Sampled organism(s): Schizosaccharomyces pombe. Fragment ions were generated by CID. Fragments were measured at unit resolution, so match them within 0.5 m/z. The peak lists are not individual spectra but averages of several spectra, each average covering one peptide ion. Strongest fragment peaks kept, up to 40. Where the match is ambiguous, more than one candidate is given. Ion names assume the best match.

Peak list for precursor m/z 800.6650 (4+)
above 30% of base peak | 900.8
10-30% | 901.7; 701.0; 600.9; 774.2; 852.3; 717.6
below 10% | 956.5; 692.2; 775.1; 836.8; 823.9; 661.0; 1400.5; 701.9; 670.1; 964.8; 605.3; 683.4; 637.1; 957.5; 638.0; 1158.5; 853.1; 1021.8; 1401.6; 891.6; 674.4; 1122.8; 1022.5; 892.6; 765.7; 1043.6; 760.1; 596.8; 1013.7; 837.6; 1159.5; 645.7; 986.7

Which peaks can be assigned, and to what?
600.9 y16^3+, 605.3 b5, 661.0 y11^2+, 674.4 b6-H2O, 692.2 b6, 701.0 b12^2+, 717.6 y12^2+, 774.2 y13^2+, 836.8 y22^3+, 852.3 y15^2+, 891.6 y16-H2O^2+, 900.8 y16^2+, 956.5 b8, 957.5 b8 isotope, 964.8 y17^2+, 1021.8 y18^2+, 1158.5 b10, 1159.5 b10 isotope, 1400.5 b12, 1401.6 b12 isotope

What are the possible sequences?
1. KSEIFSTYSDNQPGVLIQVFEGERARTK - very high, 99%

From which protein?
Probable heat shock protein ssa2 (ssa2, O59855), residues 422 to 449.